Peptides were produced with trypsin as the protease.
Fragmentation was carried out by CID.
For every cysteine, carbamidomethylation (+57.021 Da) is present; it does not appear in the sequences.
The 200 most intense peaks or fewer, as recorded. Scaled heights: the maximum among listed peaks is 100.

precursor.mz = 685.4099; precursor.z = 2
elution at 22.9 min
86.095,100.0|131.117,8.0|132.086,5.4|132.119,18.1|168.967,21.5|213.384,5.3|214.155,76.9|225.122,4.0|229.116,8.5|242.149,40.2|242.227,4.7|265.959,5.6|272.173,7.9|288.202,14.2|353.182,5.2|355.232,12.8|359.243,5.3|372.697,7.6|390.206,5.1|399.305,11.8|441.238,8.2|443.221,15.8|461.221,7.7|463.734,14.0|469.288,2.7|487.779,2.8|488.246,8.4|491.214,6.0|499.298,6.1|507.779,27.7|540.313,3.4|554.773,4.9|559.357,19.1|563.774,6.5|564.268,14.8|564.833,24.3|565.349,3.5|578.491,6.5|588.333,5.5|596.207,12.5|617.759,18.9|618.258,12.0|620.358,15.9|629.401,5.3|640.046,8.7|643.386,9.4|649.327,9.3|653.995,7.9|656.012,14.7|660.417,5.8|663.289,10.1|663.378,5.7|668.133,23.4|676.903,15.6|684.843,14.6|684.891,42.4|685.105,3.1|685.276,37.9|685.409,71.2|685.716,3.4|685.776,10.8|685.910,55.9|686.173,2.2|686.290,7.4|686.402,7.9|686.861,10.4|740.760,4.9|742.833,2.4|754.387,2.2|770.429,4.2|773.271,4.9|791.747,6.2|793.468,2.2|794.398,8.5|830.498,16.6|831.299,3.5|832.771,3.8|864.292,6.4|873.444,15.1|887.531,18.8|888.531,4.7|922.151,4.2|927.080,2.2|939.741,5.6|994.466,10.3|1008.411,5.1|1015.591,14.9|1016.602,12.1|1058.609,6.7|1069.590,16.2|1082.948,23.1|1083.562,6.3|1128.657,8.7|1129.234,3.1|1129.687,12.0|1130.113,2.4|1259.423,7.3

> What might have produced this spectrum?
IQLQGGITSIALR
Probability: 0.99

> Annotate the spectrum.
immonium L/I: 86.095
a2: 214.155
prec(2+): 685.409
prec(2+)+i: 685.910
b2: 242.149
y11(2+): 564.833
y5: 559.357
y9: 887.531
y8: 830.498
y12-17(2+): 620.358
prec-17(2+): 676.903
y10: 1015.591
y2: 288.202
b3: 355.232
y10+i: 1016.602
y6-17: 643.386
y11: 1128.657
y10-18(2+): 499.298
y3: 359.243
y9+i: 888.531
b2-17: 225.122
b5: 540.313
b8-18: 793.468